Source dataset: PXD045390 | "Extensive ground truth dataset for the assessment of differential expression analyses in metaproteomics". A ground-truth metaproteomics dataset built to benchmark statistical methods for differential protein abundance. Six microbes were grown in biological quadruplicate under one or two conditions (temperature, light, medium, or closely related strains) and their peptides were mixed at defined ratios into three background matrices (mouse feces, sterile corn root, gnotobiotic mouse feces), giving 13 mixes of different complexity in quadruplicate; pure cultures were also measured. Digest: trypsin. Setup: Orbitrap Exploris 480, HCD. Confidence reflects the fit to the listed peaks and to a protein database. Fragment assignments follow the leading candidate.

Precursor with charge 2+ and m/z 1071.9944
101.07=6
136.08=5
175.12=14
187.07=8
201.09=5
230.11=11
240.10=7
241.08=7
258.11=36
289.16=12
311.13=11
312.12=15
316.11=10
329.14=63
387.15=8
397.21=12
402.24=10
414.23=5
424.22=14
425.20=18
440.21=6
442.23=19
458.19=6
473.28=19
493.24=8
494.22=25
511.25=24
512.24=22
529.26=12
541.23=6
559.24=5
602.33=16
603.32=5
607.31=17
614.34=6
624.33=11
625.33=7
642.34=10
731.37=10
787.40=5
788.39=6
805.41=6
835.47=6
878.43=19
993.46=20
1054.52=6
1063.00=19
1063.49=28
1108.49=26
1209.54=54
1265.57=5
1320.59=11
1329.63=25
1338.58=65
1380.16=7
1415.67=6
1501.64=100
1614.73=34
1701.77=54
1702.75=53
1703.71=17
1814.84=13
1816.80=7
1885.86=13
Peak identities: 175.12 -> y1, 289.16 -> y2, 402.24 -> y3, 473.28 -> y4, 602.33 -> y5, 731.37 -> y6, 878.43 -> y7, 993.46 -> y8, 1108.49 -> y9, 1209.54 -> y10, 1338.58 -> y11, 1501.64 -> y12, 1614.73 -> y13, 1701.77 -> y14, 1814.84 -> y15, 1885.86 -> y16, 258.11 -> b2, 329.14 -> b3, 442.23 -> b4, 529.26 -> b5, 642.34 -> b6, 805.41 -> b7, 240.10 -> b2-H2O, 241.08 -> b2-NH3, 311.13 -> b3-H2O, 312.12 -> b3-NH3, 424.22 -> b4-H2O, 425.20 -> b4-NH3, 511.25 -> b5-H2O, 512.24 -> b5-NH3, 624.33 -> b6-H2O, 787.40 -> b7-H2O, 101.07 -> a1, 230.11 -> a2, 414.23 -> a4, 1063.00 -> parent-H2O(2+), 1063.49 -> parent-NH3(2+), 201.09 -> EA internal, 136.08 -> imm. Y
Proposed peptide: QEALSLYETDDFEEALNR [99%]
Mods: none; Formula: C92H139N23O36; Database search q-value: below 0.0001; Order not fixed by the main ion series: Q1-E2